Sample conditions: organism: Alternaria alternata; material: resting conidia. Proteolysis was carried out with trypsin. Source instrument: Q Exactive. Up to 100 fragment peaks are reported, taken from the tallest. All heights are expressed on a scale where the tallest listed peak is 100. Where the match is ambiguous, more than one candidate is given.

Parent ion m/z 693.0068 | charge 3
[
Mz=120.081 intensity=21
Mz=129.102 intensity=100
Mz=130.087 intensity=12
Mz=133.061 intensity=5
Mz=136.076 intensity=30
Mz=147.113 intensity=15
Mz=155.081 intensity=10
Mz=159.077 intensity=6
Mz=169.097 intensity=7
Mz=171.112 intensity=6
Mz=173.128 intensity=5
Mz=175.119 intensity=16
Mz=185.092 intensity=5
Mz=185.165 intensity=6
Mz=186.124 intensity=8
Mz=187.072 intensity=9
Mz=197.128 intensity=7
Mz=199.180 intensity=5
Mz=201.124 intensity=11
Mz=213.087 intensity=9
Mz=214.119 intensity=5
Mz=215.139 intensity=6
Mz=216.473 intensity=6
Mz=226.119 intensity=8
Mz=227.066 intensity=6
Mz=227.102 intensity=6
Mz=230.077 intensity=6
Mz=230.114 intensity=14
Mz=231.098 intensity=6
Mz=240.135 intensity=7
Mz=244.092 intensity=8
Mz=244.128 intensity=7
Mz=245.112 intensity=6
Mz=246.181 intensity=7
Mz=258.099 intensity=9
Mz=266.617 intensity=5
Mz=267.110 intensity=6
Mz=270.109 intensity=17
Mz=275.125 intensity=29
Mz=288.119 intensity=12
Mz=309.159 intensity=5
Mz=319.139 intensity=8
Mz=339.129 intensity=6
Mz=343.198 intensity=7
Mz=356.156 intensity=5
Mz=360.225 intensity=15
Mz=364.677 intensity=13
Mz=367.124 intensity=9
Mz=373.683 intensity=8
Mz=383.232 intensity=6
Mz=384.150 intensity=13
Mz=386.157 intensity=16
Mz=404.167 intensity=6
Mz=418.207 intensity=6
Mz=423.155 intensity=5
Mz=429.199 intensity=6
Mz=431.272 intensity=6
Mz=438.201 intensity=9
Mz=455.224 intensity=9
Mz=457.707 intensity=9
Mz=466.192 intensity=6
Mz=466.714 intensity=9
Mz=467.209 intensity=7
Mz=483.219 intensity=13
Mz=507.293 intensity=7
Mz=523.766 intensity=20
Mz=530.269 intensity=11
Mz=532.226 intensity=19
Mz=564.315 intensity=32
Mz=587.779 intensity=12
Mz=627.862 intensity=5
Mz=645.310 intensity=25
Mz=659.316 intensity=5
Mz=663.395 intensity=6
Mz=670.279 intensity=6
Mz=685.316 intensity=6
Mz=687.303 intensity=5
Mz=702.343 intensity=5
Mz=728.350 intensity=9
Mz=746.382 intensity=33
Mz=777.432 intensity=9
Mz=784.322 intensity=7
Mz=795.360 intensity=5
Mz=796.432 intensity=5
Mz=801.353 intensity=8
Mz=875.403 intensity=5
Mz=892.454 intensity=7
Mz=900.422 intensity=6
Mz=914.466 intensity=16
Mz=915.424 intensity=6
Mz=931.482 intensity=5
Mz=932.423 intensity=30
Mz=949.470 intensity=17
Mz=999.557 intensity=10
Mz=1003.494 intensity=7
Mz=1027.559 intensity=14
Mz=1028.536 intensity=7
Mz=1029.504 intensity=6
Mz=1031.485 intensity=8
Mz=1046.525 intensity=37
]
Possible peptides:
1. HHEQLTEGVPGDNVGFNVK	very high
Theoretical neutral mass: 2076.0025 Da; Matched intensity: 62%; Backbone bonds with an ion: 16 of 18; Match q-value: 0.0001; Observed mass: 2075.999 Da; Specificity: one end was not made by the enzyme
Ion assignments: 147.113 [y1 +K]; 246.181 [y2 +V]; 360.225 [y3 +N]; 507.293 [y4 +F]; 564.315 [y5 +G]; 777.432 [y7 +NV]; 892.454 [y8 +D]; 949.470 [y9 +G]; 1046.525 [y10 +P]; 523.766 [y10++]; 275.125 [b2 +HH]; 404.167 [b3 +E]; 532.226 [b4 +Q]; 266.617 [b4++]; 645.310 [b5 +L]; 373.683 [b6++ +T]; 875.403 [b7 +E]; 438.201 [b7++]; 932.423 [b8 +G]; 466.714 [b8++]; 1031.485 [b9 +V]; 129.102 [y1-H2O]; 130.087 [y1-NH3]; 343.198 [y3-NH3]; 1029.504 [y10-NH3]; 386.157 [b3-H2O]; 728.350 [b6-H2O]; 364.677 [b6-H2O++]; 429.199 [b7-H2O++]; 457.707 [b8-H2O++]; 1003.494 [a9]; 155.081 [internal PG]; 159.077 [internal EG-CO]; 186.124 [internal NV-CO]; 187.072 [internal EG]; 197.128 [internal VP]; 213.087 [internal TE-H2O]; 214.119 [internal NV]; 215.139 [internal LT]; 230.077 [internal DN]; 231.098 [internal TE]; 267.110 [internal HE]; 270.109 [internal PGD]; 288.119 [internal TEG]; 319.139 [internal GFN]; 384.150 [internal PGDN]; 418.207 [internal NVGF]; 483.219 [internal PGDNV]; 120.081 [imm. F]